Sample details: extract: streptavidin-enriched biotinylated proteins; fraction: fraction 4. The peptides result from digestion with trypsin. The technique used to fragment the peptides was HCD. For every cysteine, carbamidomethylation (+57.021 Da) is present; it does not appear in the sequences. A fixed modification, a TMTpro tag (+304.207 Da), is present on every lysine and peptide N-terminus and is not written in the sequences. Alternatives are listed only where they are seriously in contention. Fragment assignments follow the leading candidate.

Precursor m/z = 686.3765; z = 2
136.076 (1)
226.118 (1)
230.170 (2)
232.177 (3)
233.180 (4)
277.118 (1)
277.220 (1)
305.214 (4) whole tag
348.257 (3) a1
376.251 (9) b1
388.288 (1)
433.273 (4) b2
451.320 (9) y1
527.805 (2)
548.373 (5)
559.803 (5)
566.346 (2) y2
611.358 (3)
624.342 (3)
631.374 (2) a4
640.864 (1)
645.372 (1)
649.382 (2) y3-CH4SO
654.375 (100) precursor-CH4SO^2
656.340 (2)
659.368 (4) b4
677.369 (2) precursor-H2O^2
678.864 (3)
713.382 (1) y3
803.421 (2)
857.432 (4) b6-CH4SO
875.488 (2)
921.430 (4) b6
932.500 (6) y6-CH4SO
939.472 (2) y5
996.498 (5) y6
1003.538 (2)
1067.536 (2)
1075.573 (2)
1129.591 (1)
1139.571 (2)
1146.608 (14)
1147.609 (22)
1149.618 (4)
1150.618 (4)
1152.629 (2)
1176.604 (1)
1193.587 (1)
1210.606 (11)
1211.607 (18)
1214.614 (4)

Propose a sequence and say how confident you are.
1) AGPEM[Oxidation]DK (very high)

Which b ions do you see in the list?
b1, b2, b4 and b6.

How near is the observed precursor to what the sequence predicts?
The calculated m/z equals 686.3753; accordingly, the error equals +1.7 ppm.

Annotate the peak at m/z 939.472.
The peak at m/z 939.472 is assigned to y5, which represents the last 5 residues (PEMDK), charge 1+.

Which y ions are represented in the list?
y1, y2, y3, y5 and y6.